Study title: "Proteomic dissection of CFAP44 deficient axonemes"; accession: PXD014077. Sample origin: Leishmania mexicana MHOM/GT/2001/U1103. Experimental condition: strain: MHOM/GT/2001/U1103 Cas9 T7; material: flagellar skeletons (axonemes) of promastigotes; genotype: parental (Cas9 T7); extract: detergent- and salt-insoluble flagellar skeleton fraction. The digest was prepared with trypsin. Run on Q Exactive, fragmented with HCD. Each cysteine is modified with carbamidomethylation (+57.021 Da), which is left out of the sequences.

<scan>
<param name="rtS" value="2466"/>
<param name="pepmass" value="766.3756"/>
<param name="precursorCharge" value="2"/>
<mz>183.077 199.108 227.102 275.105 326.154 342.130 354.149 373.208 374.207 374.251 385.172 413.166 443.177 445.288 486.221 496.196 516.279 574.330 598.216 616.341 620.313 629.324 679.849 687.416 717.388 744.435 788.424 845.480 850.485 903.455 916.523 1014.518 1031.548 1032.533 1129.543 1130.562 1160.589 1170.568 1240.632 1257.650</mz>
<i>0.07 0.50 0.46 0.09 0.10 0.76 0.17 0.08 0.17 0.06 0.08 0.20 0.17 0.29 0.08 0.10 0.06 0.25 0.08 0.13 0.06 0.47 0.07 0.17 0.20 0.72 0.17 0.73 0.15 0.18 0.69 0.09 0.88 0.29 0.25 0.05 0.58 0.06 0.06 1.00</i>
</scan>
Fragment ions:
374.251,y3 +ARK
445.288,y4 +A
574.330,y5 +E
687.416,y6 +L
744.435,y7 +G
845.480,y8 +T
916.523,y9 +A
1031.548,y10 +D
516.279,y10++
1160.589,y11 +E
1257.650,y12 +P
629.324,y12++
679.849,y13++ +T
275.105,b2 +(ac)-MT
1014.518,y10-NH3
354.149,b3-H2O
598.216,b5-H2O
199.108,internal-TP
227.102,internal-PE
342.130,internal-PED
413.166,internal-PEDA
443.177,internal-TPED
Assignment: (ac)-MTPEDATGLEAARK
Assignment confidence: very high
Lower-ranked matches: none close
Mass error: +1.2 ppm; Intensity explained: 79%; Cleavages seen: 11 of 13